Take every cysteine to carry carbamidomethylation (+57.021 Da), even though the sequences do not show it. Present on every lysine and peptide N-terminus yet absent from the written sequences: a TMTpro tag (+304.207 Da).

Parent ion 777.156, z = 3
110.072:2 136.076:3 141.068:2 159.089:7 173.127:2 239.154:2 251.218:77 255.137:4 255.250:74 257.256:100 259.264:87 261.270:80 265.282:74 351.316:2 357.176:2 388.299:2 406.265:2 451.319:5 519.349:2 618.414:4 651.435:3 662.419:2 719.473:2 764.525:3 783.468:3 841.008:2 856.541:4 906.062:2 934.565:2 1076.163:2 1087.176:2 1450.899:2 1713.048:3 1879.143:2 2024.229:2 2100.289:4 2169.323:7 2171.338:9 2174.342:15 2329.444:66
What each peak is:
- y1 +K, 451.319
- y3 +SI, 651.435
- y4 +L, 764.525
- y10^2, 856.541
- y11^2 +V, 906.062
- b1 +T, 406.265
- b2 +L, 519.349
- b3 +V, 618.414
- b4 +T, 719.473
- b8, 1450.899
- b9^2 +D, 783.468
- b12 +LSI, 1879.143
- precursor, 2329.444
Leading candidate: TLVTLGKEDLSIK
Confidence: probable
Elemental formula: C87[13C]21H188N18[15N]6O30; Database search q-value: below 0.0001; Observed mass: 2328.446 Da

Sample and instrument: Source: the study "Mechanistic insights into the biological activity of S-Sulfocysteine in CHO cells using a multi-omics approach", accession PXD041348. The analysed material came from Cricetulus griseus. Sample conditions: run type: fraction series; strain: CHO-K1 GS; material: cells; extract: tryptic peptides, high pH reversed-phase fraction; fraction: fraction 4. Protein digestion was performed with trypsin. Source instrument: timsTOF Pro.